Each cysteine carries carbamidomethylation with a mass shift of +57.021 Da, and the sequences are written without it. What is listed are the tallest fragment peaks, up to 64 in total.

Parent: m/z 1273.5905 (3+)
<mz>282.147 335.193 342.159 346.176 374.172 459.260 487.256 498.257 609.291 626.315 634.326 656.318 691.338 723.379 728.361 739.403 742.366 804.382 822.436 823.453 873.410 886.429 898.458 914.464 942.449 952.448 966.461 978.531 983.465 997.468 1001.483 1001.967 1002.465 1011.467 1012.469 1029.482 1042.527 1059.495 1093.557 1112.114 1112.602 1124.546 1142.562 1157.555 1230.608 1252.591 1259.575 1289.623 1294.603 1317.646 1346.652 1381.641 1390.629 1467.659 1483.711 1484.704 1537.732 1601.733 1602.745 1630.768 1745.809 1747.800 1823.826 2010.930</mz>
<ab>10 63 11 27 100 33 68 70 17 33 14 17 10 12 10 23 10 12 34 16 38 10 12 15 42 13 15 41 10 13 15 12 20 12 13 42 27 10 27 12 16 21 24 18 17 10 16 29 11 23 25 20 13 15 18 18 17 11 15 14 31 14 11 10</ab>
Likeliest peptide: (-17.03)-QYVIFGNHSLFGHFDWANTGYSHDGVM(+15.99)LQYSTK
Probability: 99%
Competing matches: none in contention
PTMs: cyclisation to pyroglutamate on the N-terminus and oxidation on M27; Calculated monoisotopic mass: 3817.7260 Da; Mass error: +6.2 ppm; Precursor neutral mass: 3817.750 Da
Peak identities: 374.17: b3 | 498.26: y4 | 487.26: b4 | 335.19: y3 | 1029.48: b9 | 942.45: b8 | 978.53: y9-64 | 873.41: b15(2+) | 822.44: y7-64 | 626.32: y5 | 459.26: a4 | 1745.81: b15 | 1289.62: b11 | 346.18: a3 | 1093.56: y10-64 | 1042.53: y9 | 1346.65: b12 | 1142.56: b10 | 739.40: y6 | 1317.65: y12-64 | 1124.55: b10-18 | 1381.64: y12 | 1002.47: b17(2+) M+1 | 1484.70: b13 M+1 | 1157.56: y10 | 1483.71: b13 | 1537.73: y14-64 | 1230.61: y11-64 | 609.29: y5-17 | 1602.75: y14 M+1 | 966.46: b16(2+) | 1001.48: a9 | 1630.77: b14 | 634.33: b5 | 1012.47: b9-18 M+1 | 1011.47: b9-18 | 1001.97: b17(2+) | 1601.73: y14 | 1294.60: y11 | 342.16: internal-FGH | 691.34: b6 | 886.43: y7 | 742.37: b13(2+)

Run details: The biological material was derived from Nitrospira moscoviensis. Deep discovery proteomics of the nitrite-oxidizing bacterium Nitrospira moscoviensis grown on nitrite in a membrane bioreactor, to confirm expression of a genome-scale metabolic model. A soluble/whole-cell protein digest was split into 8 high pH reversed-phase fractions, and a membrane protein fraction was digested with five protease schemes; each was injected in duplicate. Recorded for this sample: strain: M-1; genome: NZ_CP011801.1; material: cells; medium: NOB mineral salts medium with nitrite; setting: membrane bioreactor, steady state; extract: membrane protein fraction (DDM solubilised). The digestion used trypsin. Acquisition instrument: Q Exactive.